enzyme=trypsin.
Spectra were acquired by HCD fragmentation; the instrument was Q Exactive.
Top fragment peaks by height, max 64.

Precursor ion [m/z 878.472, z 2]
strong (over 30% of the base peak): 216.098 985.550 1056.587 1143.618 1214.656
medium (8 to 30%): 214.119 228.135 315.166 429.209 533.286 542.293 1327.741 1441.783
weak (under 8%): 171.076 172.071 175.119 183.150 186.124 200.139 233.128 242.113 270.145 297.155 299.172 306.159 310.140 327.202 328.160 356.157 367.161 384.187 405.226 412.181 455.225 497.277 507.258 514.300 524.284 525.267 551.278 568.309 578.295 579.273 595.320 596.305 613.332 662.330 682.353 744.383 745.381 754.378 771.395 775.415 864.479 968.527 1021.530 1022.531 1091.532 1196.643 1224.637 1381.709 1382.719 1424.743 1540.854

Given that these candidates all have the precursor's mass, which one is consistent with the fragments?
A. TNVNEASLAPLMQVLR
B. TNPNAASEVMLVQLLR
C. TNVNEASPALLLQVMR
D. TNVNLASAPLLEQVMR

The answer is D.

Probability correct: 99%
Ions assigned:
ion	m/z
y1	175.119
internal NV-CO	186.124
internal NL-CO	200.139
internal NV	214.119
b2	216.098
internal NL	228.135
b3-H2O	297.155
internal NLA	299.172
y2	306.159
b3	315.166
internal VNL	327.202
internal NVN	328.160
y3	405.226
b4-NH3	412.181
b4	429.209
a5	514.300
b5-H2O	524.284
b5-NH3	525.267
y4	533.286
b5	542.293
b6-H2O	595.320
b6-NH3	596.305
b6	613.332
y5	662.330
b7-H2O	682.353
b8-NH3	754.378
b8	771.395
y6	775.415
y8-NH3	968.527
y8	985.550
y9	1056.587
y10	1143.618
y11-H2O	1196.643
y11	1214.656
y12	1327.741
y13	1441.783
y14	1540.854